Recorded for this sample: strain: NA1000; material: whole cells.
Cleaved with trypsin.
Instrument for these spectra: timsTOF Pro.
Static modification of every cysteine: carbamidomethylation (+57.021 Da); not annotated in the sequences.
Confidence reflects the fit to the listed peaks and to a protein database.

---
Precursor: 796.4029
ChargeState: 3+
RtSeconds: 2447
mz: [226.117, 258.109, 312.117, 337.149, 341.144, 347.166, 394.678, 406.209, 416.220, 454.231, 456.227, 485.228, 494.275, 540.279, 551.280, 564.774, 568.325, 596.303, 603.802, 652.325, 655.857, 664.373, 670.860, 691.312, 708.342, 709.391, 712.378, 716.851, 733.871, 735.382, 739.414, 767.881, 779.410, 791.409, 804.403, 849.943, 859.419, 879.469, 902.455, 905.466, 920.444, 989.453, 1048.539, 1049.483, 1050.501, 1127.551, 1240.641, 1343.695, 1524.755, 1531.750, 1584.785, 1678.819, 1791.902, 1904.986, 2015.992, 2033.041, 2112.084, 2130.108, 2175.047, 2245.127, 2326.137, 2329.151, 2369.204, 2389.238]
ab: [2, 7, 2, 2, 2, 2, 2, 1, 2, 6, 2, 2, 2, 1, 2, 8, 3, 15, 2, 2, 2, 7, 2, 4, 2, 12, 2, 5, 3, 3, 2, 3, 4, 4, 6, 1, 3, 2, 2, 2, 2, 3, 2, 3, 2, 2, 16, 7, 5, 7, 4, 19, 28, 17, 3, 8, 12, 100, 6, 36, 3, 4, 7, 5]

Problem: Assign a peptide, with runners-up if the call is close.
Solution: AADPQLIFVEHGSSGVDGLAFTR (secure, 99%)

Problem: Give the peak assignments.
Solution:
226.12 int PQ
258.11 b3
337.15 b4-H2O
341.14 int DPQ
406.21 y3-NH3
454.23 int DPQL
494.28 y4
596.30 b6
652.33 y13^2
664.37 y6
708.34 y14-NH3^2
709.39 b7
716.85 y14^2
779.41 y7
1531.75 y15
1678.82 y16
1791.90 y17
1904.99 y18
2015.99 y19-NH3
2033.04 y19
2112.08 y20-H2O
2130.11 y20
2245.13 y21

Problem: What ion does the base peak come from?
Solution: m/z 2130.108 represents y20, namely the last 20 residues (PQLIFVEHGSSGVDGLAFTR), charge 1+.

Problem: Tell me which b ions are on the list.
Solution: b3, b6 and b7.